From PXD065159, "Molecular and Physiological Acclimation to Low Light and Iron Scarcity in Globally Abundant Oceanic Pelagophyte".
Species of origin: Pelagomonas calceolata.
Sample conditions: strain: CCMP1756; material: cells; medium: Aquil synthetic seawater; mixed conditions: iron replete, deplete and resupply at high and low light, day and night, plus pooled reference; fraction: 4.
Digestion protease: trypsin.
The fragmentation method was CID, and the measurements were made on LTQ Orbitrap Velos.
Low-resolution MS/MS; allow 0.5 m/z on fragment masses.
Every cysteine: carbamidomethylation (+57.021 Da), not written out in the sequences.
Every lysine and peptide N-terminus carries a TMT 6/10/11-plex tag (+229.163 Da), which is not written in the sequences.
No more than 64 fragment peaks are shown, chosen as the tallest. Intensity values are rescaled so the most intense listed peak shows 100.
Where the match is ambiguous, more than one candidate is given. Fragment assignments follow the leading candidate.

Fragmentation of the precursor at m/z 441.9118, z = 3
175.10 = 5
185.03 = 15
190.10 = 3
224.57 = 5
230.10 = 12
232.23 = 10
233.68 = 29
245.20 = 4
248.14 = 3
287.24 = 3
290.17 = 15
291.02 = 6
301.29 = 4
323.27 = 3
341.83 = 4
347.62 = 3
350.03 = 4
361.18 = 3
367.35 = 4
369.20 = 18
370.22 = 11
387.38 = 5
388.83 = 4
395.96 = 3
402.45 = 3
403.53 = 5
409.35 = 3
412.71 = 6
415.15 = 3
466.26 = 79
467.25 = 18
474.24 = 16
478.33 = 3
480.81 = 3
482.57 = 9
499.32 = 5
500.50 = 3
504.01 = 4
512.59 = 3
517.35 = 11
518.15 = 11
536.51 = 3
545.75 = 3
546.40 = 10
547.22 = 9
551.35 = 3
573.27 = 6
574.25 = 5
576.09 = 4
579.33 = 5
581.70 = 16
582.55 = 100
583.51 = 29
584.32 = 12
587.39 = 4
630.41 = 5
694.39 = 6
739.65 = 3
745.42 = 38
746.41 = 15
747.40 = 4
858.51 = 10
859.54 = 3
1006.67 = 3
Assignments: 175.10 y1, 185.03 y3^2, 232.23 y2, 233.68 y4^2, 290.17 y5^2, 301.29 b1, 347.62 y6^2, 369.20 y3, 466.26 y4, 467.25 y4 13C, 478.33 b7^2, 499.32 b3-H2O, 517.35 b3, 579.33 y5, 630.41 b4, 694.39 y6, 745.42 b5, 746.41 b5 13C, 858.51 b6, 859.54 b6 13C
Sequence: AESLDLPHGR, probability 0.99
Modified residues: only the fixed ones
Calculated mass: 1322.7146 Da
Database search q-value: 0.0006
Taxon: Pelagomonas calceolata
Neutral mass: 1322.714 Da
Stretches of unproven order: E2-S3